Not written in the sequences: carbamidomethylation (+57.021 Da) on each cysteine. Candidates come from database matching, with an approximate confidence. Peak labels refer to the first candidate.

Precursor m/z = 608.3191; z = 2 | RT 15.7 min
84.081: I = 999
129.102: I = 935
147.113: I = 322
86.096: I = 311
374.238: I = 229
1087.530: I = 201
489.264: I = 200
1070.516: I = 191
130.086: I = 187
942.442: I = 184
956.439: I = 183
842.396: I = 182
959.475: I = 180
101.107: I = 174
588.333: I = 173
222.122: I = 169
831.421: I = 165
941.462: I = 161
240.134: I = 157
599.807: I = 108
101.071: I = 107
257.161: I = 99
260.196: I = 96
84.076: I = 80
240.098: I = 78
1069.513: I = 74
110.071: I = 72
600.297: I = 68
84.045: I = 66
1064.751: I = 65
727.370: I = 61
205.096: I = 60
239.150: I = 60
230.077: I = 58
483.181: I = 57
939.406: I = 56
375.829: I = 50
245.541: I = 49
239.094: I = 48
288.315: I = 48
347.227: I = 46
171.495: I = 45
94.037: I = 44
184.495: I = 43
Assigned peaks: 147.11 = y1 | 260.20 = y2 | 374.24 = y3 | 489.26 = y4 | 588.33 = y5 | 831.42 = y7 | 959.48 = y8 | 1087.53 = y9 | 257.16 = b2 | 727.37 = b6 | 842.40 = b7 | 956.44 = b8 | 1069.51 = b9 | 129.10 = y1-H2O | 130.09 = y1-NH3 | 941.46 = y8-H2O | 942.44 = y8-NH3 | 1070.52 = y9-NH3 | 239.15 = b2-H2O | 240.13 = b2-NH3 | 939.41 = b8-NH3 | 101.11 = a1 | 599.81 = precursor-NH3++ | 230.08 = internal DN | 84.05 = immonium E-H2O | 84.08 = immonium K-NH3 | 86.10 = immonium L/I | 101.07 = immonium Q
Peptide candidates: {"KQQNEVDNLK": "confident"}
Modifications: none
Calculated monoisotopic mass: 1214.6255 Da
Mass error: -1.5 ppm
Bonds covered: 8 of 9
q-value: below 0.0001
Protein: UspA domain-containing protein (MEDL_52804, A0A8S3UH44)
Protein positions: 96-105
Order not shown by the fragments: N4-E5

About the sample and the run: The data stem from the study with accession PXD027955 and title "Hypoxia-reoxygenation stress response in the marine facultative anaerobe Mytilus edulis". Species: Mytilus edulis. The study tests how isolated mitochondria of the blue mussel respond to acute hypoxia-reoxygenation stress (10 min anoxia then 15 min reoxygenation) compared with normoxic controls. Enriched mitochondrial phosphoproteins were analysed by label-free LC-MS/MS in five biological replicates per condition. The sample: material: digestive gland mitochondria; extract: phosphoprotein enrichment; treatment: hypoxia-reoxygenation (10 min anoxia, 15 min reoxygenation). Peptides were produced with trypsin as the protease. Data acquired on Q Exactive.